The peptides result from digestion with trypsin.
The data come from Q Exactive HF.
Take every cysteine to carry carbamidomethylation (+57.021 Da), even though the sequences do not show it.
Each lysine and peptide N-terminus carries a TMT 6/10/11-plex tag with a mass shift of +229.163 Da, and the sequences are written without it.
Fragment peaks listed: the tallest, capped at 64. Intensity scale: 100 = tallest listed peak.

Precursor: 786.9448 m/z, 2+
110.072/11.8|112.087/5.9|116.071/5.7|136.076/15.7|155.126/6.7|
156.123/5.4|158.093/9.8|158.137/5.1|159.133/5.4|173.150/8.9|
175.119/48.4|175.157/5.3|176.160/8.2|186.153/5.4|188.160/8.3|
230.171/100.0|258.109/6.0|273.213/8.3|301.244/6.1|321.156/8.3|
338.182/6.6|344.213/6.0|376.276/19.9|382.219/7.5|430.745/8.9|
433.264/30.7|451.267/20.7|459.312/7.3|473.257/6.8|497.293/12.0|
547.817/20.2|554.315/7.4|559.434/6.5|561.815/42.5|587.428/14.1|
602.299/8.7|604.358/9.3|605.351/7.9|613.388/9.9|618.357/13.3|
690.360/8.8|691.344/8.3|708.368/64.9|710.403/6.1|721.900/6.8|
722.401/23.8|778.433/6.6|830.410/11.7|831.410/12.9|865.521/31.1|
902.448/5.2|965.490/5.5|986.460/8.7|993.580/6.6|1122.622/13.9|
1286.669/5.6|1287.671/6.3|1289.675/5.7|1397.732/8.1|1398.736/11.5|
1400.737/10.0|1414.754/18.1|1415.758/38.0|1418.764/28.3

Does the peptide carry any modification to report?
Negative.

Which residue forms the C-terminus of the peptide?
It is arginine (R).

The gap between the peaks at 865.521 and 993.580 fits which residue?
The gap amounts to 128.059; the matching residue is glutamine (Q) at residue mass 128.059.

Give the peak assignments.
175.119 [y1 +R] | 338.182 [y2 +Y] | 451.267 [y3 +L] | 708.368 [y5 +QE] | 986.460 [y7 +YD] | 587.428 [b1 +K] | 865.521 [b3 +YD] | 993.580 [b4 +Q] | 497.293 [b4(2+)] | 1122.622 [b5 +E] | 561.815 [b5(2+)] | 618.357 [b6(2+) +L] | 158.093 [y1-NH3] | 321.156 [y2-NH3] | 690.360 [y5-H2O] | 691.344 [y5-NH3] | 559.434 [a1] | 778.433 [precursor-NH3(2+)] | 112.087 [Imm-R-NH3] | 136.076 [Imm-Y] | 230.171 [tag ion]

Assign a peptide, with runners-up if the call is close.
KYDQELYR
Assignment confidence: confident, 99%